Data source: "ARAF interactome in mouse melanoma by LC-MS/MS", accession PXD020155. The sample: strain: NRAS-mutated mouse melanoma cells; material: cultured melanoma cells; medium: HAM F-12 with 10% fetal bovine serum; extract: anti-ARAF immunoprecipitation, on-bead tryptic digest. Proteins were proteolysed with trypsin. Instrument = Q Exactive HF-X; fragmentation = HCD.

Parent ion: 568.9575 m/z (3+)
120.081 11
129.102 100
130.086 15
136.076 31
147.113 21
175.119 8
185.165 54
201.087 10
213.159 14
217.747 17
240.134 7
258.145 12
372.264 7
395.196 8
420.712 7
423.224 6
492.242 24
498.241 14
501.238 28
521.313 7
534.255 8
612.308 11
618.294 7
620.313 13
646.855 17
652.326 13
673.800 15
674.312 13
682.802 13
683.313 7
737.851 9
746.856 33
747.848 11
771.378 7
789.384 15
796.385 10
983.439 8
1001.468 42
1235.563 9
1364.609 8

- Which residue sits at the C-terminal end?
  K, lysine.

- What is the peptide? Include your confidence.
  IVKEAYPDHTQFEK, near certain, 99%

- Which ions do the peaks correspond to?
  y1-H2O 129.102; a2 185.165; y8 1001.468; y12++ 746.856; imm(Y) 136.076; y8++ 501.238; y8-H2O++ 492.242; y1 147.113; y11-H2O++ 673.800; y6 789.384; y1-NH3 130.086; b2 213.159; y12+++ 498.241; y5 652.326; y11++ 682.802; y2-H2O 258.145; imm(F) 120.081; y13++ 796.385; internal EA 201.087; y12-H2O++ 737.851; y10 1235.563; y6++ 395.196; y8-H2O 983.439; y4-NH3 534.255; y11 1364.609; y10++ 618.294; y6-H2O 771.378; y3 423.224